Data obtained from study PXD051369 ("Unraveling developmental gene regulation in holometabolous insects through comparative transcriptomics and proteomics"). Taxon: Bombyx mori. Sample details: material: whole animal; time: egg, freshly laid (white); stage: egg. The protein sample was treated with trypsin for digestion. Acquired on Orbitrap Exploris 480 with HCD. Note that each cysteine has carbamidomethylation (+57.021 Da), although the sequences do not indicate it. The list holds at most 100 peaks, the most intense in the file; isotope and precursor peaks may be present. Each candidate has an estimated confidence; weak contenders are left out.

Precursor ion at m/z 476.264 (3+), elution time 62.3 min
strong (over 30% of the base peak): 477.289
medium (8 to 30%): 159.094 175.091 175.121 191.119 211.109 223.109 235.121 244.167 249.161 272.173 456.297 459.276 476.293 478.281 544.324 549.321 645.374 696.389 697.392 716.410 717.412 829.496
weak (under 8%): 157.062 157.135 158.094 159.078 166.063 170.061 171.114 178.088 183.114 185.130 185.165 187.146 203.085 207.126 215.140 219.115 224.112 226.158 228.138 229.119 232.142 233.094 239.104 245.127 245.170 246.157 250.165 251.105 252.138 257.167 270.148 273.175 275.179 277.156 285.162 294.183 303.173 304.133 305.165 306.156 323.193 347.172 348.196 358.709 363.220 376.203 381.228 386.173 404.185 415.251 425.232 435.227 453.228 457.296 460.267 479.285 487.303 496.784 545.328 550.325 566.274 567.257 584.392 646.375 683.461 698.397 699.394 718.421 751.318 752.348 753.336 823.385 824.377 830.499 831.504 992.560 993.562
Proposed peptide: YSALYLATGSKPR
Probability: 0.99
Runners-up: none found
PTMs: none
Monoisotopic mass: 1425.7616 Da
Intensity explained: 29%
Bonds covered: 9 of 12
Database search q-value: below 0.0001
Peak identities:
158.094	y1-NH3
175.121	y1
223.109	a2
224.112	a2 isotope
233.094	b2-H2O
251.105	b2
272.173	y2
273.175	y2 isotope
304.133	b3-H2O
323.193	y6^2
348.196	int ALY
358.709	y7^2
415.251	y8^2
435.227	b4
487.303	y4
496.784	y9^2
544.324	y5
545.328	y5 isotope
645.374	y6
646.375	y6 isotope
716.410	y7
717.412	y7 isotope
718.421	y7 2nd isotope
829.496	y8
830.499	y8 isotope
831.504	y8 2nd isotope
992.560	y9
993.562	y9 isotope